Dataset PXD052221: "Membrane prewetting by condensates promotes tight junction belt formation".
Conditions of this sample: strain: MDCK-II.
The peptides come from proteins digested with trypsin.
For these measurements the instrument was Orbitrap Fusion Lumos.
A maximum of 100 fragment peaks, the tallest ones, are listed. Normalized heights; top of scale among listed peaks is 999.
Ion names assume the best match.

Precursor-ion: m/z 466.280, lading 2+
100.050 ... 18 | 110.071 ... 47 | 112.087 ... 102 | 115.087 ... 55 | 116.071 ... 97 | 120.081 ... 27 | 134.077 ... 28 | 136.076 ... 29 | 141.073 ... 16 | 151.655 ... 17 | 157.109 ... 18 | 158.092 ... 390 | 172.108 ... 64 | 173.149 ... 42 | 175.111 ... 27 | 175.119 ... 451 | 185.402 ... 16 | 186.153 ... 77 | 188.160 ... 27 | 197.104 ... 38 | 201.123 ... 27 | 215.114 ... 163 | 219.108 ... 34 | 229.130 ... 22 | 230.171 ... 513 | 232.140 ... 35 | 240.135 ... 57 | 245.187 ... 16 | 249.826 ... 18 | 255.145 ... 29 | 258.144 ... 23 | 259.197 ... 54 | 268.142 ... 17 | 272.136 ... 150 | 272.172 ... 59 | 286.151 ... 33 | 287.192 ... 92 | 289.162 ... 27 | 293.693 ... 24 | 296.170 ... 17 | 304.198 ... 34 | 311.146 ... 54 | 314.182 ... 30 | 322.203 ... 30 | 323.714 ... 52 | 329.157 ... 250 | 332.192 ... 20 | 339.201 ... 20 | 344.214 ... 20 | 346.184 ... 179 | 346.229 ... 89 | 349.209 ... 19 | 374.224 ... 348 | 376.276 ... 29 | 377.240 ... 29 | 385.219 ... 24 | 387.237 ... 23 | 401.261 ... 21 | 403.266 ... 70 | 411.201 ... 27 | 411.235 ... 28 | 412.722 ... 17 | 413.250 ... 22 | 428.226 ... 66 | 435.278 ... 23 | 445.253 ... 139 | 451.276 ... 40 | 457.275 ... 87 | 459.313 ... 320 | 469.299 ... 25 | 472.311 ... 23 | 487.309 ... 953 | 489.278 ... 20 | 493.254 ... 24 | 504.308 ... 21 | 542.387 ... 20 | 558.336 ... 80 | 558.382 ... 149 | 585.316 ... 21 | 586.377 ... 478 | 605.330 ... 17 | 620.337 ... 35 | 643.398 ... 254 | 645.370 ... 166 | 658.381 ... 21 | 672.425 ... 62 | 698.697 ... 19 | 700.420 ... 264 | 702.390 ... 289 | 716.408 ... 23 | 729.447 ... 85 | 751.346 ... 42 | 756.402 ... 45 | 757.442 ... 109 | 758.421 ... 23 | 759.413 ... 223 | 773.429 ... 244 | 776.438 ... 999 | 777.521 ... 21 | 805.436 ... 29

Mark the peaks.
{"y1": 175.119, "y2": 232.140, "y3": 289.162, "y4": 346.184, "y5": 445.253, "y6": 558.336, "y7": 645.370, "b1": 287.192, "b2": 374.224, "b3": 487.309, "b4": 586.377, "b5": 643.398, "b6": 700.420, "b7": 757.442, "y1-H2O": 157.109, "y1-NH3": 158.092, "y2-NH3": 215.114, "y3-NH3": 272.136, "y4-NH3": 329.157, "y5-NH3": 428.226, "y7-H2O 2+": 314.182, "b3-H2O": 469.299, "a1": 259.197, "a2": 346.229, "a3": 459.313, "a4": 558.382, "a6": 672.425, "a7": 729.447, "precursor-H2O 2+": 457.275, "int. SL": 201.123, "imm. R-NH3": 112.087, "tag ion": 230.171}

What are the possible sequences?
{"[TMT6plex]-GSLVGGGR": "99%"}

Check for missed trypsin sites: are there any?
No site was missed.

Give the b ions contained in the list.
b1, b2, b3, b4, b5, b6 and b7.

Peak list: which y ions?
y1, y2, y3, y4, y5, y6 and y7.